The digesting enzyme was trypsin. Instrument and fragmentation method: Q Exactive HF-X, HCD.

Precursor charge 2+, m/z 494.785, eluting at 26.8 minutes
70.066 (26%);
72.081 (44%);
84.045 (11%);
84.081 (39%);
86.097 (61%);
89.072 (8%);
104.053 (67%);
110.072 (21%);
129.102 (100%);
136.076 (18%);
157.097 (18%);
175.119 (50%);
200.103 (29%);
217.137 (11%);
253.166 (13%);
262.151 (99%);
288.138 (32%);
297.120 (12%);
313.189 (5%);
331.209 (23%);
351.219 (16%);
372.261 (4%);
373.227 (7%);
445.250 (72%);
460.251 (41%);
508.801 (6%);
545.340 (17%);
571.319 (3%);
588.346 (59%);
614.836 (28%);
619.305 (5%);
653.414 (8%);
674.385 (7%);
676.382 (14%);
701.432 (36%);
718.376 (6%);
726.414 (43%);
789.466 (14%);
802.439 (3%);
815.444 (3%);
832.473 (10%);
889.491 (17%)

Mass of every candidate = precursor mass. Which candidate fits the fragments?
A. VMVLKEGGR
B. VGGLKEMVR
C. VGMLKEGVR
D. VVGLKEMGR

Answer C: VGMLKEGVR. Matched b and y ions stand at 3 for A, 5 for B, 11 for C and 3 for D.

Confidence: 0.99
Peaks accounted for: 72.081 is V immonium, 84.045 is E-H2O immonium, 84.081 is K-NH3 immonium, 86.097 is L/I immonium, 104.053 is M immonium, 129.102 is a2, 157.097 is b2, 175.119 is y1, 288.138 is b3, 331.209 is y3, 351.219 is y6^2, 373.227 is MLK internal, 445.250 is y8^2, 460.251 is y4, 571.319 is y5-NH3, 588.346 is y5, 701.432 is y6, 815.444 is y7-NH3, 832.473 is y7, 889.491 is y8